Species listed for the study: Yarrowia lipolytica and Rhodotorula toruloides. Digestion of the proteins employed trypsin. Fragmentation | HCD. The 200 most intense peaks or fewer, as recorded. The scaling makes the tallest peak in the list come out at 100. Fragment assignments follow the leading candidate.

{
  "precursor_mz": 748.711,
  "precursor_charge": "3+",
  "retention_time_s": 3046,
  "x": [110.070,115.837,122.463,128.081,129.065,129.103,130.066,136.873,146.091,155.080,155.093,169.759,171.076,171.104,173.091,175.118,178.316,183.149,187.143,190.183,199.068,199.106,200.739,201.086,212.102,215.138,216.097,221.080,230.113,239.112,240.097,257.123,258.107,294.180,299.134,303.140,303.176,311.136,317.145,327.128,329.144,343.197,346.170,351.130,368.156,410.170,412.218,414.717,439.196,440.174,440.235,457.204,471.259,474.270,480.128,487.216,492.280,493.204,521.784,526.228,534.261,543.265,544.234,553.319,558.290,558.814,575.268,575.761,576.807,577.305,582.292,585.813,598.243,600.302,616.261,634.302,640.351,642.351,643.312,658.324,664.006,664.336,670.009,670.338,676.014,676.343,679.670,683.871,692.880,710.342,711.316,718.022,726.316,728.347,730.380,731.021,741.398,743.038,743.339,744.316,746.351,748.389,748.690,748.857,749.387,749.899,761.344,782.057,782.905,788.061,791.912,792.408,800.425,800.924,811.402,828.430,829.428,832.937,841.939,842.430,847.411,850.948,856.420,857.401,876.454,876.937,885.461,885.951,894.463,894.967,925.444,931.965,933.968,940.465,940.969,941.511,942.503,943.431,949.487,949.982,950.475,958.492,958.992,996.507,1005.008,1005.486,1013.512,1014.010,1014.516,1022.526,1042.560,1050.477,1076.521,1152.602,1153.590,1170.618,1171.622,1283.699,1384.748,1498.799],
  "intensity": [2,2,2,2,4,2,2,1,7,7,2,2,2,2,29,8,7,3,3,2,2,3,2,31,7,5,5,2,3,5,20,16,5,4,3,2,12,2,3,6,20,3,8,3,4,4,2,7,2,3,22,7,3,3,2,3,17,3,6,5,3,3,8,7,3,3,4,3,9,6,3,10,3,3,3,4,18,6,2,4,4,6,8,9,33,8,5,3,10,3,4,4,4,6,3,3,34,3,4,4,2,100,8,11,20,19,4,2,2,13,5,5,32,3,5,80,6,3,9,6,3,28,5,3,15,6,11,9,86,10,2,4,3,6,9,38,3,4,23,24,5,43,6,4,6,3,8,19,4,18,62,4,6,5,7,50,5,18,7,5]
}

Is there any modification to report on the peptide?
No reportable modification.

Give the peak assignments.
894.463 is y16^2, 828.430 is y7, 1042.560 is y9, 1170.618 is y10, 958.492 is y17^2, 941.511 is y8, 741.398 is y6, 800.425 is y14^2, 201.086 is b2, 173.091 is a2, 850.948 is y15^2, 949.982 is y17-18^2 13C, 949.487 is y17-18^2, 440.235 is y3, 240.097 is internal EQ-18, 329.144 is b3, 1014.010 is y18-17^2, 640.351 is y5, 1283.699 is y11, 1022.526 is y18^2, 257.123 is internal QQ, 303.176 is y2, 885.461 is y16-18^2, 585.813 is y10^2, 894.967 is y16^2 13C, 692.880 is y12^2, 885.951 is y16-17^2, 841.939 is y15-18^2, 576.807 is y10-18^2, 1013.512 is y18-18^2, 175.118 is y1, 544.234 is b5, 1153.590 is y10-17, 553.319 is y4, 457.204 is b4, 1384.748 is y12, 414.717 is y7^2, 212.102 is internal QT-18, 958.992 is y17^2 13C, 521.784 is y9^2, 642.351 is y11^2, 577.305 is y10-18^2 13C, 829.428 is y7 13C, 791.912 is y14-17^2, 811.402 is y7-17, 1498.799 is y13, 258.107 is internal EQ, 1152.602 is y10-18, 1171.622 is y10 13C, 526.228 is b5-18, 792.408 is y14-17^2 13C, 216.097 is internal QS, 215.138 is internal TL, 1014.516 is y18-17^2 13C, 440.174 is b4-17, 317.145 is internal QST, 471.259 is y8^2, 230.113 is internal QT, 683.871 is y12-18^2, 187.143 is internal TL-28, 299.134 is internal QST-18, 743.038 is precursor-17^3, 343.197 is internal TLQ, 800.924 is y14^2 13C, 439.196 is b4-18, 311.136 is b3-18, 110.070 is imm(H)

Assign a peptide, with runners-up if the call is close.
{"AEQQSTTNTLQTLSTSIHQR": "99%"}

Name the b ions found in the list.
b2, b3, b4 and b5.